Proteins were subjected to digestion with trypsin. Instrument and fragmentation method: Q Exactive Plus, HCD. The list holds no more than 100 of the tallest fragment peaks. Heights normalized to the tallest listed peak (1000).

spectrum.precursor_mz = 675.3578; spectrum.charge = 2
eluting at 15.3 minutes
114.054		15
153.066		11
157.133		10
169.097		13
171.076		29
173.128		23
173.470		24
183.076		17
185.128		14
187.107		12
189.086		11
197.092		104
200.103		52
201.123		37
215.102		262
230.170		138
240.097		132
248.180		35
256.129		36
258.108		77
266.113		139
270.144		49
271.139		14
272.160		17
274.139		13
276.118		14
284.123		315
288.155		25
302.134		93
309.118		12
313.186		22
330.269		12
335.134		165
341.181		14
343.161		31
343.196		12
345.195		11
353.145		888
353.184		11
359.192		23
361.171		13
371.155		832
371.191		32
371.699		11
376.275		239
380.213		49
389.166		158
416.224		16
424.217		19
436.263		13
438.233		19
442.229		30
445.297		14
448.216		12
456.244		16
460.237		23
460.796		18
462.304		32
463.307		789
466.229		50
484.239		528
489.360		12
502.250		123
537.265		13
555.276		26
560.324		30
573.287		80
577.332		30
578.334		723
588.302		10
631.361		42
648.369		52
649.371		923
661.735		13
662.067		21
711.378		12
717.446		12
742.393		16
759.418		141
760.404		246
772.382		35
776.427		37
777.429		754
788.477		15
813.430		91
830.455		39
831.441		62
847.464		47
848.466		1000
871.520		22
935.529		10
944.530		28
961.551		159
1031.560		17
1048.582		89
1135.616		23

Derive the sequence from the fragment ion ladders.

The precursor appears at m/z 675.3578 with charge 2+; its neutral mass is 1348.701 Da.

y series, read from the C-terminus, starting from water plus a proton (19.018):
y1 376.275: +357.257 = K(+229.16)
y2 463.307: +87.032 = S
y3 578.334: +115.027 = D
y4 649.371: +71.037 = A
y5 777.429: +128.058 = Q
y6 848.466: +71.037 = A
y7 961.551: +113.085 = L/I
y8 1048.582: +87.031 = S
y9 1135.616: +87.034 = S
Step from the last y ion to MH+: 214.09 = possibly D + V (order not shown)

b ions in order from the N-terminus, measured from a proton (1.007):
b1 114.054: +113.047 = A with the terminal +42.01
b2 215.102: +101.048 = T
b3 302.134: +87.032 = S
b4 389.166: +87.032 = S
b5 502.250: +113.084 = L/I
b6 573.287: +71.037 = A
b8 772.382: +199.095 = possibly A + Q (order not shown)
From the last b ion to the whole peptide (MH+, less water): 559.32 = a gap, left open

The assignment is [+42.0106]-ATSSLAQADSK[+229.1629], and calculation gives its mass as 1348.704 Da. The ladders do not distinguish L from I.

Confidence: very strong
Ions assigned: 848.466 = y(6), 649.371 = y(4), 371.155 = b(4)-H2O, 463.307 = y(2), 777.429 = y(5), 578.334 = y(3), 484.239 = b(5)-H2O, 284.123 = b(3)-H2O, 215.102 = b(2), 760.404 = y(5)-NH3, 376.275 = y(1), 961.551 = y(7), 389.166 = b(4), 759.418 = y(5)-H2O, 230.170 = intact tag, 502.250 = b(5), 197.092 = b(2)-H2O, 302.134 = b(3), 1048.582 = y(8), 573.287 = b(6), 258.108 = int. TSS-H2O, 831.441 = y(6)-NH3, 200.103 = int. AQ, 380.213 = y(5)-H2O^2+, 270.144 = int. SSL-H2O, 631.361 = y(4)-H2O, 830.455 = y(6)-H2O, 201.123 = int. SL, 772.382 = b(8), 560.324 = y(3)-H2O, 171.076 = int. TS-H2O, 944.530 = y(7)-NH3, 555.276 = b(6)-H2O, 288.155 = int. SSL, 173.128 = int. SL-CO, 359.192 = int. SSLA, 1135.616 = y(9), 313.186 = int. LAQ, 272.160 = int. SLA, 1031.560 = y(8)-NH3, 416.224 = y(6)-NH3^2+, 114.054 = b(1), 445.297 = y(2)-H2O, 185.128 = int. LA, 271.139 = int. AQA, 276.118 = int. TSS, 274.139 = a(3), 361.171 = a(4), 187.107 = a(2), 189.086 = int. TS, 157.133 = int. LA-CO